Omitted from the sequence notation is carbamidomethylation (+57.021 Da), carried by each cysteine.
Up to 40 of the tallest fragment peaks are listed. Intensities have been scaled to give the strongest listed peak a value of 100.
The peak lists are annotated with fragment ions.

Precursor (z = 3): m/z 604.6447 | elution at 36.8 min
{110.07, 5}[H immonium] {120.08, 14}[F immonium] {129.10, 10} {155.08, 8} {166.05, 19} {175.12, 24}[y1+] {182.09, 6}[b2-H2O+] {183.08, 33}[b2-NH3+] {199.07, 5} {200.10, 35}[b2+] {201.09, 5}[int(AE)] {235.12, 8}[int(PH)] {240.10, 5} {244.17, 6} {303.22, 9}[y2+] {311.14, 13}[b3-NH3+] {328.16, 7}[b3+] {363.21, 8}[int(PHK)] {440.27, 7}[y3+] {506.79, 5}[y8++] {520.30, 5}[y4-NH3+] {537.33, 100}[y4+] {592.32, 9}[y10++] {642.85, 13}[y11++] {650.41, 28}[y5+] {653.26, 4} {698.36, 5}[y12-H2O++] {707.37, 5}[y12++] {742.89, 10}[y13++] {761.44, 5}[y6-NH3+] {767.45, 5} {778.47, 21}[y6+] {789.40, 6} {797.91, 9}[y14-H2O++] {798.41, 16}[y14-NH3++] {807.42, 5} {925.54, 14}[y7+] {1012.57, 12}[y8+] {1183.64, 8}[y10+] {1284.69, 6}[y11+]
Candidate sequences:
- AQQAETGNSFQLPHKR - 99%
Modified residues: none
Theoretical neutral mass: 1810.9074 Da
Precursor error: +2.7 ppm
Intensity explained: 86%
Species: Homo sapiens

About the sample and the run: The sample is from Homo sapiens. Frag. method: HCD.